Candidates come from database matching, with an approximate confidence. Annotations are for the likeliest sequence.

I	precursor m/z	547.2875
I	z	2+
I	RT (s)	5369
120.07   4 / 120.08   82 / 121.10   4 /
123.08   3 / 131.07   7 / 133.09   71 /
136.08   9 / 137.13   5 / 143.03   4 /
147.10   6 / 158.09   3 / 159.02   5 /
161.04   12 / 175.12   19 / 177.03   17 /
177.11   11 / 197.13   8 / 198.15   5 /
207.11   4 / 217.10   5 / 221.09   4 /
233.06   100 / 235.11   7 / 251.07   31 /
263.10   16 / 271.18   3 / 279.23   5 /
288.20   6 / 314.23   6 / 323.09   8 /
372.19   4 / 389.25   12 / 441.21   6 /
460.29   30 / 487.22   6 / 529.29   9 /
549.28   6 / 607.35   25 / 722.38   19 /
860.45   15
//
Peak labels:
- y1, 175.12
- y2, 288.20
- y3, 389.25
- y4, 460.29
- y5, 607.35
- y6, 722.38
- b3, 372.19
- b4, 487.22
- y1-NH3, 158.09
- y2-NH3, 271.18
- b2-H2O, 207.11
- a2, 197.13
- Imm-F, 120.08
Peptide matches:
* (pyro)-QLFDFATLR (99%)
Chemical formula: C52H76N12O14
Calculated mass: 1092.5604 Da
Precursor error: +0.0 ppm
Share of listed intensity explained: 37%
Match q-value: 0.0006
Protein: phosphoglucomutase (alpha-D-glucose-1,6-bisphosphate-dependent) (PTSG_01381, F2U065)
Residues: 195-203
Species: Salpingoeca rosetta

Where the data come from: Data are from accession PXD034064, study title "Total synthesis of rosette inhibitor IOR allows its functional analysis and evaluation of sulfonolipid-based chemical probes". Proteins were proteolysed with trypsin.